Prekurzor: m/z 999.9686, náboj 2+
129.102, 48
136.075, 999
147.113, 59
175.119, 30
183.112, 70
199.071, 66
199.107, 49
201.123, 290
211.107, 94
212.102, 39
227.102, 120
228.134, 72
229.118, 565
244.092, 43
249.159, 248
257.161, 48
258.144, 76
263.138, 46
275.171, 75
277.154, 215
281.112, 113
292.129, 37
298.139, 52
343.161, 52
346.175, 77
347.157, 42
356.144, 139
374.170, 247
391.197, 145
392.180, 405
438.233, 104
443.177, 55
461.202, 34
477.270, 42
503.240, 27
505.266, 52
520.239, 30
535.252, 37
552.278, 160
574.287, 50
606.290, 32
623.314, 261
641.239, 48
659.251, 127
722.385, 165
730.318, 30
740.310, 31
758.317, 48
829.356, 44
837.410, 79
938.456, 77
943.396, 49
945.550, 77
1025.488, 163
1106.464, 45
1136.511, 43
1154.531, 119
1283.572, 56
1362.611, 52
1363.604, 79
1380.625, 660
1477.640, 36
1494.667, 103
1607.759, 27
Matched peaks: y1-H2O at 129.102; imm(Y) at 136.075; y1 at 147.113; int(PE-CO) at 199.107; a2 at 201.123; b2-H2O at 211.107; int(NP) at 212.102; int(PE) at 227.102; int(LN) at 228.134; b2 at 229.118; int(YL-CO) at 249.159; y2-H2O at 257.161; y2-NH3 at 258.144; int(VY) at 263.138; y2 at 275.171; int(YL) at 277.154; int(YQ) at 292.129; int(PEE) at 356.144; b3-H2O at 374.170; int(YLN) at 391.197; b3 at 392.180; y3 at 438.233; int(PEES) at 443.177; a4 at 477.270; b4 at 505.266; y4-NH3 at 535.252; y4 at 552.278; y5-NH3 at 606.290; y5 at 623.314; int(PEESTD) at 659.251; y6 at 722.385; y7 at 837.410; y8 at 938.456; y9 at 1025.488; y10-H2O at 1136.511; y10 at 1154.531; y11 at 1283.572; y12-H2O at 1362.611; y12-NH3 at 1363.604; y12 at 1380.625; y13-NH3 at 1477.640; y13 at 1494.667; y14 at 1607.759
Best candidate: EVYLNPEESTDVANYQK
Reliability: firm, 99%
Lower-ranked matches: none
Modifications: none | Theoretical neutral mass: 1997.9218 Da | Backbone bonds with an ion: 15 of 16 | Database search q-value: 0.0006 | Observed mass: 1997.923 Da | Stretches of unproven order: E1-V2

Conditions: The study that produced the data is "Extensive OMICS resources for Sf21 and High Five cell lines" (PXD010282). Organisms in this study: Spodoptera frugiperda and Trichoplusia ni. Sample conditions: strain: Sf21; material: cells; extract: tryptic peptides, high pH reversed-phase prefractionated; method: MaxQuant Andromeda peak list, HCD FTMS. The sample was digested using trypsin. The peak lists were processed by MaxQuant, which moves fragments of known charge to their 1+ m/z.